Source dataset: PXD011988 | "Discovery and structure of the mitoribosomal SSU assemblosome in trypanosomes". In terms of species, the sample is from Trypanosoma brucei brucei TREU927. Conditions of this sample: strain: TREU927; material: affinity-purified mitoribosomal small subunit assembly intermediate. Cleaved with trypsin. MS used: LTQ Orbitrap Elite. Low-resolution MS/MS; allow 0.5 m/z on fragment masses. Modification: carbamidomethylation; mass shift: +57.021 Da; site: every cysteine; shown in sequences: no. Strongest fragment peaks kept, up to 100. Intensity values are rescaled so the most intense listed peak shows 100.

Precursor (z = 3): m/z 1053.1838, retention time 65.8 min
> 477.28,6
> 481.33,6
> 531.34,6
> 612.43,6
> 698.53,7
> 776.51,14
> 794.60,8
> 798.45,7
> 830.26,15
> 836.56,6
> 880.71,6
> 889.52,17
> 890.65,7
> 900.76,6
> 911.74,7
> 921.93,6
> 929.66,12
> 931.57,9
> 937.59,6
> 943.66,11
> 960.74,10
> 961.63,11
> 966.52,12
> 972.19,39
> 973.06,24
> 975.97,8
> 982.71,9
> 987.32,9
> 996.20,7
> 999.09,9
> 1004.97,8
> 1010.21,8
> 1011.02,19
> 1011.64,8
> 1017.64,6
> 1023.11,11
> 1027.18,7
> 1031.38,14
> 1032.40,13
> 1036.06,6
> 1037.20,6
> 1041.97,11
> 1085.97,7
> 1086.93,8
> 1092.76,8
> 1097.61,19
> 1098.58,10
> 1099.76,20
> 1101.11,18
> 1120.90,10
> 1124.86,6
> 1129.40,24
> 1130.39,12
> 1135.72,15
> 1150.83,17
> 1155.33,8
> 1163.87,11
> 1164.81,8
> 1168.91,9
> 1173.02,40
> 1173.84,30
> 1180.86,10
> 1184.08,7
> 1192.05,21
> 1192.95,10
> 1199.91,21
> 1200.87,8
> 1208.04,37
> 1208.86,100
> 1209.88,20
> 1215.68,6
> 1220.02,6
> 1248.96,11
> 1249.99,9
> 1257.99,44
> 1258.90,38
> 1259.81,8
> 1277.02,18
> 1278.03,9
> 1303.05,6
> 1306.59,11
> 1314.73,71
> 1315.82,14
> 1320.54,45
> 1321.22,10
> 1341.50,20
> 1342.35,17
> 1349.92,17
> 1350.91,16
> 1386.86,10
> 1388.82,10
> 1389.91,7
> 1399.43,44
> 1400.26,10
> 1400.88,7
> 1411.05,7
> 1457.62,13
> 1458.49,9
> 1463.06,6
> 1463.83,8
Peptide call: MISQALVASHNAAAAEALSMAHALGIEDQSK plus a sodium ion in place of a proton (+21.982 Da), site not determined [0.90]
Precursor neutral mass: 3156.530 Da
Peak annotations: 477.28: y4, 531.34: b5, 612.43: b12(2+), 776.51: y7, 794.60: b16(2+), 830.26: b17(2+), 889.52: y8, 890.65: y8 M+1, 972.19: y29(3+), 1031.38: b21(2+), 1097.61: y10, 1098.58: y10 M+1, 1099.76: b22(2+), 1129.40: y22(2+), 1173.02: y23(2+), 1192.05: b24(2+), 1208.04: y24(2+), 1220.02: b25(2+), 1257.99: y25(2+), 1277.02: b26(2+), 1349.92: y27(2+), 1386.86: y13